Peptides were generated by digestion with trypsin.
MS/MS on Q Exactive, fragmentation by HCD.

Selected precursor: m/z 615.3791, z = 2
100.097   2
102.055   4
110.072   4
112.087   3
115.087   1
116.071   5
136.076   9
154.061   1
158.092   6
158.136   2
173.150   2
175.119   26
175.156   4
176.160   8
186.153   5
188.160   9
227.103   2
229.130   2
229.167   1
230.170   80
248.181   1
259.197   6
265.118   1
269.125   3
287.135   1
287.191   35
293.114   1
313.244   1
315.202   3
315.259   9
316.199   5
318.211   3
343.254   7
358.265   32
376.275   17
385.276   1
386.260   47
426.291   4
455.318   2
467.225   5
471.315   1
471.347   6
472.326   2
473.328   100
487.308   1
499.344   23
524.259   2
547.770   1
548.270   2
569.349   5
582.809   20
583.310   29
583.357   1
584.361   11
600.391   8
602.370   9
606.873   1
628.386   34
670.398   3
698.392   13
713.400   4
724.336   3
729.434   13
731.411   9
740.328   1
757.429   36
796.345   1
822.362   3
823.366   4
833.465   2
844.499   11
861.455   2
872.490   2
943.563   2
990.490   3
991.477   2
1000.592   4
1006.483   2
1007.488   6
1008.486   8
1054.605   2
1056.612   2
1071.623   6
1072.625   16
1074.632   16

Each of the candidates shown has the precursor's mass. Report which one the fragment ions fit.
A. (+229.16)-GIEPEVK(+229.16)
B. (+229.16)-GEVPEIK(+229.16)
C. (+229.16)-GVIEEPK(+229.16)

The answer is C. b and y ions that find a matching peak: 3 for A, 3 for B and 11 for C.

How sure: high
Identified fragments: [(102.055, "E immonium"), (227.103, "int. EP"), (230.170, "tag ion"), (259.197, "a1"), (287.191, "b1"), (358.265, "a2"), (376.275, "y1"), (386.260, "b2"), (455.318, "y2-H2O"), (471.347, "a3"), (473.328, "y2"), (499.344, "b3"), (584.361, "y3-H2O"), (600.391, "a4"), (602.370, "y3"), (628.386, "b4"), (713.400, "y4-H2O"), (729.434, "a5"), (731.411, "y4"), (757.429, "b5"), (844.499, "y5"), (943.563, "y6")]